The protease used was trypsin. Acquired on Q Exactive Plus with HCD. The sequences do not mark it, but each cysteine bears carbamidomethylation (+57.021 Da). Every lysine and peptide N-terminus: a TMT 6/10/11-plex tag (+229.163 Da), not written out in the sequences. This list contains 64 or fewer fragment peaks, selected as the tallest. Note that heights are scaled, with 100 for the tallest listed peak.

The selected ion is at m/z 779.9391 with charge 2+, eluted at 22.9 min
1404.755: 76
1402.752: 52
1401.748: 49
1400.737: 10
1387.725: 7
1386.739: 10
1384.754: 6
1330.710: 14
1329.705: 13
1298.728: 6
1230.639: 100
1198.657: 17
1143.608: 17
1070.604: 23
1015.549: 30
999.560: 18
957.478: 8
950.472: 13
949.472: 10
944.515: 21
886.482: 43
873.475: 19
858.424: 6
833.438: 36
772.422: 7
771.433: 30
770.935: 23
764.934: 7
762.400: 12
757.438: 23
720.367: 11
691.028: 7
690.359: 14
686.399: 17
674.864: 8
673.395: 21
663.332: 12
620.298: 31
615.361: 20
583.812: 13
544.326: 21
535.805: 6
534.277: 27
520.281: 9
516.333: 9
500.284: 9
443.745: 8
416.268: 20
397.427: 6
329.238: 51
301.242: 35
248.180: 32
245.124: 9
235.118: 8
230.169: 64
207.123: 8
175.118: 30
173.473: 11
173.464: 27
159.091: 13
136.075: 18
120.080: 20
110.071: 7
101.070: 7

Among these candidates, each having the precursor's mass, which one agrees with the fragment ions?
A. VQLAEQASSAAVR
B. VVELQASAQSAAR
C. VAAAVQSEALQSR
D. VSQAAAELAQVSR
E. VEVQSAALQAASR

D
Per candidate, the matched b and y ions number 6 for A, 5 for B, 4 for C, 18 for D and 4 for E.

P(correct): 99%
Interpreted peaks:
- y1, 175.118
- y6, 673.395
- y8, 873.475
- y9, 944.515
- y10, 1015.549
- y11, 1143.608
- y12, 1230.639
- b1, 329.238
- b2, 416.268
- b3, 544.326
- b4, 615.361
- b5, 686.399
- b6, 757.438
- b7, 886.482
- b8, 999.560
- b9, 1070.604
- b10, 1198.657
- b12, 1384.754
- y2-NH3, 245.124
- a1, 301.242
- a3, 516.333
- prec-H2O++, 770.935
- immonium Q, 101.070
- cleaved tag, 230.169
- prec-H2O++ 13C, 771.433